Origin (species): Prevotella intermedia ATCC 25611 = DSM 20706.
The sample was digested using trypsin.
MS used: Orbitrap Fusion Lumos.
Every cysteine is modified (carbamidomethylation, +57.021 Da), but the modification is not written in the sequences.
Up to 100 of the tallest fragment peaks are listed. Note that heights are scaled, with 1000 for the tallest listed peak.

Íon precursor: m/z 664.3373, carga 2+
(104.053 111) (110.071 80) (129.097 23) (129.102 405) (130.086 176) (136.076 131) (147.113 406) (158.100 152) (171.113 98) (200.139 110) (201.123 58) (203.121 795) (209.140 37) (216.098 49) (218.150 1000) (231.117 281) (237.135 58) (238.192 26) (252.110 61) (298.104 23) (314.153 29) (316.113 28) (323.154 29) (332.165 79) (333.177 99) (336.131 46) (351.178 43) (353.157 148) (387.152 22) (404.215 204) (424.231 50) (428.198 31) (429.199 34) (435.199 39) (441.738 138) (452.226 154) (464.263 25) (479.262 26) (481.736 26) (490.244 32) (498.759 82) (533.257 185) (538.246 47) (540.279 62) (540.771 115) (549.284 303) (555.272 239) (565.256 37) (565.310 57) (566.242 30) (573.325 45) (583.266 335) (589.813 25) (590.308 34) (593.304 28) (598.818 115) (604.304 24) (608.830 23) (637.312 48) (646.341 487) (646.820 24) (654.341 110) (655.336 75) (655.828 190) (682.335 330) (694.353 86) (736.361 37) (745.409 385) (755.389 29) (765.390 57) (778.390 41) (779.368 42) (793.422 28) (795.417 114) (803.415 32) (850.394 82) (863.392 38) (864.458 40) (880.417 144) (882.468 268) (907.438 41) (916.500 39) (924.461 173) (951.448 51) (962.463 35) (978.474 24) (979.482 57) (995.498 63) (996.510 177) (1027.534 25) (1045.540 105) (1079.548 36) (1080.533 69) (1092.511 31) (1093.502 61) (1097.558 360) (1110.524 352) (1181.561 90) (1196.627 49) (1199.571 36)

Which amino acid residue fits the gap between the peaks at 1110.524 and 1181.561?
Gap 71.037: alanine (A), residue mass 71.037.

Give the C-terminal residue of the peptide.
Residue: lysine (K).

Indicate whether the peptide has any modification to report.
None.

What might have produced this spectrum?
MVTNHVLEADAK
Reliability: 99%

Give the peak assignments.
104.053 (imm M), 110.071 (imm H), 129.102 (y1-H2O+), 130.086 (y1-NH3+), 147.113 (y1+), 200.139 (y2-H2O+), 201.123 (y2-NH3+), 203.121 (a2+), 209.140 (internal HV-CO), 216.098 (internal TN), 218.150 (y2+), 231.117 (b2+), 237.135 (internal HV), 252.110 (internal NH), 298.104 (internal EAD-H2O), 314.153 (b3-H2O+), 316.113 (internal EAD), 332.165 (b3+), 333.177 (y3+), 351.178 (internal NHV), 353.157 (internal TNH), 387.152 (internal EADA), 404.215 (y4+), 428.198 (b4-H2O+), 429.199 (internal LEAD), 441.738 (y8++), 452.226 (internal VTNH), 464.263 (internal NHVL), 479.262 (internal HVLE), 490.244 (y9-NH3++), 498.759 (y9++), 533.257 (y5+), 540.279 (y10-H2O++), 540.771 (y10-NH3++), 549.284 (y10++), 555.272 (a5+), 565.256 (b5-H2O+), 566.242 (b5-NH3+), 583.266 (b5+), 589.813 (y11-H2O++), 590.308 (y11-NH3++), 598.818 (y11++), 646.341 (y6+), 654.341 (a6+), 655.336 (precursor-H2O++), 655.828 (precursor-NH3++), 682.335 (b6+), 745.409 (y7+), 778.390 (b7-NH3+), 795.417 (b7+), 864.458 (y8-H2O+), 882.468 (y8+), 907.438 (b8-NH3+), 924.461 (b8+), 978.474 (b9-NH3+), 979.482 (y9-NH3+), 995.498 (b9+), 996.510 (y9+), 1079.548 (y10-H2O+), 1080.533 (y10-NH3+), 1092.511 (b10-H2O+), 1093.502 (b10-NH3+), 1097.558 (y10+), 1110.524 (b10+), 1181.561 (b11+), 1196.627 (y11+)

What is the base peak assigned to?
mz=218.150; ion=y2+; description=the last 2 residues (AK), charge 1+

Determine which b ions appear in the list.
b2, b3, b5, b6, b7, b8, b9, b10 and b11.

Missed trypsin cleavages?
The peptide contains none.